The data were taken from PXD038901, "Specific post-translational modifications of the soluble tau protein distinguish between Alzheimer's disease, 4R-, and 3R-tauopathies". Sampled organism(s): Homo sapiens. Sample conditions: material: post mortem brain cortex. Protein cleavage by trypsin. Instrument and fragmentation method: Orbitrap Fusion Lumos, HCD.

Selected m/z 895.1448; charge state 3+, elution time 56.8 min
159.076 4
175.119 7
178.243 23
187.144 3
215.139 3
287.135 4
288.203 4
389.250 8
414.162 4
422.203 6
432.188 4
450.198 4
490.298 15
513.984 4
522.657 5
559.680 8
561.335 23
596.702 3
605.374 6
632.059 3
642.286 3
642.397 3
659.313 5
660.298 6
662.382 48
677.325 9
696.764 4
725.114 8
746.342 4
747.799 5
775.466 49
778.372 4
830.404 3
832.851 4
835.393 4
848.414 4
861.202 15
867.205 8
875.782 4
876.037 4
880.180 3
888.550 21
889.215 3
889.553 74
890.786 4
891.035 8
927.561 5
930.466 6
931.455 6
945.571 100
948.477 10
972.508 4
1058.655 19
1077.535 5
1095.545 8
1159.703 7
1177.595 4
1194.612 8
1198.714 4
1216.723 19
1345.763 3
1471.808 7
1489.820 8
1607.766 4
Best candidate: SAAGYNLTGLFVGSEGTLGLITATTLR (99%)
Modified residues: none | Molecular formula: C119H195N31O39 | Intensity explained: 67% | Protein: Probable D-lactate dehydrogenase, mitochondrial (LDHD, Q86WU2) | Species: Homo sapiens | Neutral mass: 2682.413 Da | Residues whose order the peaks leave open: S1-A2, A3-G4, N6-L7, G13-S14
Peak identities:
* 159.076 = b2+
* 175.119 = y1+
* 187.144 = internal-LT-CO
* 215.139 = internal-LT
* 287.135 = b4+
* 288.203 = y2+
* 389.250 = y3+
* 422.203 = a5+
* 432.188 = b5-H2O+
* 450.198 = b5+
* 490.298 = y4+
* 561.335 = y5+
* 659.313 = b7-H2O+
* 660.298 = b7-NH3+
* 662.382 = y6+
* 677.325 = b7+
* 775.466 = y7+
* 778.372 = b8+
* 835.393 = b9+
* 888.550 = y8+
* 927.561 = y9-H2O+
* 930.466 = b10-H2O+
* 931.455 = b10-NH3+
* 945.571 = y9+
* 948.477 = b10+
* 1058.655 = y10+
* 1077.535 = b11-H2O+
* 1095.545 = b11+
* 1159.703 = y11+
* 1177.595 = b12-NH3+
* 1194.612 = b12+
* 1198.714 = y12-H2O+
* 1216.723 = y12+
* 1345.763 = y13+
* 1471.808 = y15-H2O+
* 1489.820 = y15+
* 1607.766 = b17-H2O+